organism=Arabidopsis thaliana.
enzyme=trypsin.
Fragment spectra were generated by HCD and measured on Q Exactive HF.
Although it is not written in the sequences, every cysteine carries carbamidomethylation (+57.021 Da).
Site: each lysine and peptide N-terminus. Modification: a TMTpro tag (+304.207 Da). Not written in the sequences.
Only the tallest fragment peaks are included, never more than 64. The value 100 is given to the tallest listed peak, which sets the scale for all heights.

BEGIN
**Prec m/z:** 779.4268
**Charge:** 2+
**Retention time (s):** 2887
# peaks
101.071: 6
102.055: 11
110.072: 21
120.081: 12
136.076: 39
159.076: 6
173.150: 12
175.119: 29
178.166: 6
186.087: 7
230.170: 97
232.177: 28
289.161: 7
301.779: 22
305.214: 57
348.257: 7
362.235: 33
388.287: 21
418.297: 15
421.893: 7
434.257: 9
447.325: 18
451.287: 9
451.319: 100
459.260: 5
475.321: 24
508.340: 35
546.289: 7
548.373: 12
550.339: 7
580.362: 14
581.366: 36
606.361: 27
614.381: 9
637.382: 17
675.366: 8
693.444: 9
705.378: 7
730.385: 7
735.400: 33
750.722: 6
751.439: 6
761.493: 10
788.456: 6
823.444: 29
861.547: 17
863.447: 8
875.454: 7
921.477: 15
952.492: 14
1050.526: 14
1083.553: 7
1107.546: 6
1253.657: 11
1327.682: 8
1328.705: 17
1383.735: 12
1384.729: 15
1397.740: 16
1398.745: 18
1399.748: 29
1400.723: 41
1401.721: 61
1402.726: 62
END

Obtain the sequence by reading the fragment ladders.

Precursor (2+) at m/z 779.4268: neutral mass 1556.839 Da.

Stepping through the y ions from the C-terminus, beginning from water plus a proton (19.018):
y1 451.319: +432.301 = K(+304.21)
y2 508.340: +57.021 = G
y3 637.382: +129.042 = E
y? 823.444: +186.062 = possibly W, or A + D, or E + G (order not shown)
y? 952.492: +129.048 = E
From the last y ion up to MH+: 605.35 = a gap, left open

b ladder, read from the N-terminal end, beginning with a proton (1.007):
b1 362.235: +361.228 = G with the terminal +304.21
b2 475.321: +113.086 = L/I
b3 606.361: +131.040 = M
b4 735.400: +129.039 = E
b? 921.477: +186.077 = possibly W, or A + D, or E + G (order not shown)
b? 1050.526: +129.049 = E
b? 1107.546: +57.020 = G
From the final b ion to the full peptide (MH+, water subtracted): 432.29 = K(+304.21)

From these steps alone: GLME[186.077 Da]EGK. L = Leu or Ile.

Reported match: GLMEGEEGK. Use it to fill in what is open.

The gap of 186.077 is GE, calculated 186.064.
Its calculated mass is 1556.837 Da, and the precursor gives 1556.839.

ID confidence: 99%
Annotation: 102.055: imm(E), 305.214: cleaved tag, 362.235: b1, 447.325: a2, 451.319: y1, 475.321: b2, 508.340: y2, 606.361: b3, 637.382: y3, 735.400: b4, 823.444: y5, 921.477: b6, 952.492: y6, 1050.526: b7, 1107.546: b8